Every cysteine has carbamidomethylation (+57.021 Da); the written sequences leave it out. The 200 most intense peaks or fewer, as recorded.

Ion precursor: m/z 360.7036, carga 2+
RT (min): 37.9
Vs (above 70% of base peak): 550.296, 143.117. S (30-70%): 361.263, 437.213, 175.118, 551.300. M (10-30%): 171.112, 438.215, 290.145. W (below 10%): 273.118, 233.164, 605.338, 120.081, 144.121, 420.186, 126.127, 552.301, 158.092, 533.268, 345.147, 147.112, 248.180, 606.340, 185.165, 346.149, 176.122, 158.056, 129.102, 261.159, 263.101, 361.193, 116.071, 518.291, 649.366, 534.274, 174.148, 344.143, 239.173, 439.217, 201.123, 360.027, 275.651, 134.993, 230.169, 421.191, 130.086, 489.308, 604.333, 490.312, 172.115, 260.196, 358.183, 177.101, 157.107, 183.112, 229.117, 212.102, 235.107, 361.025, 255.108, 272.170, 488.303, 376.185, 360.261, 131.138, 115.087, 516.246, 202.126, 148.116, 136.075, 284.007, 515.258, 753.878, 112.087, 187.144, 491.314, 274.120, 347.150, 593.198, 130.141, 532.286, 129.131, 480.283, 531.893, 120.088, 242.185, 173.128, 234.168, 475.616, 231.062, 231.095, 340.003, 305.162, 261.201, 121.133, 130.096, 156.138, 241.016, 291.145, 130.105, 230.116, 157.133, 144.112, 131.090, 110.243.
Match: AVIFDR 0.99
Mods: none
Elemental formula: C33H53N9O9
Monoisotopic mass: 719.3966 Da
Precursor error: -5.5 ppm
Backbone bonds with an ion: 5 of 5
Protein match: Prohibitin 1 (PHB1, P35232)
Location: 36-41
Species: Homo sapiens
What each peak is: 175.118: y1; 290.145: y2; 437.213: y3; 550.296: y4; 275.651: y4^2+; 649.366: y5; 171.112: b2; 157.107: y1-18; 158.092: y1-17; 273.118: y2-17; 420.186: y3-17; 532.286: y4-18; 533.268: y4-17; 143.117: a2; 233.164: int. IF-28; 235.107: int. FD-28; 261.159: int. IF; 263.101: int. FD; 376.185: int. IFD; 112.087: imm R-17; 120.081: imm F; 144.121: a2 iso1; 172.115: b2 iso1; 176.122: y1 iso1; 234.168: int. IF-28 iso1; 274.120: y2-17 iso1; 421.191: y3-17 iso1; 438.215: y3 iso1; 439.217: y3 iso2; 534.274: y4-17 iso1; 551.300: y4 iso1; 552.301: y4 iso2

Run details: Organism: Homo sapiens. The protein sample was treated with trypsin for digestion. Dissociation method: HCD.